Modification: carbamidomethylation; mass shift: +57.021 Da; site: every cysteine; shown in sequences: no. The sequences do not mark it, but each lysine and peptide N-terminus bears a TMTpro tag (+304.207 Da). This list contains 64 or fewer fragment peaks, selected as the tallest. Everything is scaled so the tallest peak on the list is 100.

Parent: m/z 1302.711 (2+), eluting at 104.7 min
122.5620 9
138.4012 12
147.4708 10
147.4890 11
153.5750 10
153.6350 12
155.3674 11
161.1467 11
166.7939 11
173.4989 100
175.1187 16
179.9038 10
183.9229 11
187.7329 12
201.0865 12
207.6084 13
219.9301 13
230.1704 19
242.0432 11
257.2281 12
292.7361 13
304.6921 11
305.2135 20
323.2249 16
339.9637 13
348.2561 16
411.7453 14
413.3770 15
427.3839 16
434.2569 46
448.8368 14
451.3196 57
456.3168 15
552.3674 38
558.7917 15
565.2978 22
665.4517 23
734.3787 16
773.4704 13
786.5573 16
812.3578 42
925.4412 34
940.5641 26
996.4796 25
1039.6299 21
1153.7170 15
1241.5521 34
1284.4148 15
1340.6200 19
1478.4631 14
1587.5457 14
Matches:
  EMSCIAEDVIIVTSSLTK: 99%
Chemical formula: C100[13C]14H196N22[15N]4O37S2
Matched intensity: 36%
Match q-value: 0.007
Protein: Coatomer subunit gamma-1 (Copg1, Q4AEF8)
Location: 94-111
Species: Rattus norvegicus
Precursor neutral mass: 2603.407 Da
Order not fixed by the main ion series: S3-C4, E7-I11, T13-S15
Peak assignments:
mz,ion
305.21,tag ion
434.26,b1
451.32,y1
552.37,y2
565.30,b2
665.45,y3
812.36,b4
925.44,b5
940.56,y6
996.48,b6
1039.63,y7

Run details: The biological source of the sample is Rattus norvegicus. The sample: material: whole brain. Peptides were generated by digestion with trypsin. Mass spectrometer: Orbitrap Fusion. Fragmentation method: HCD.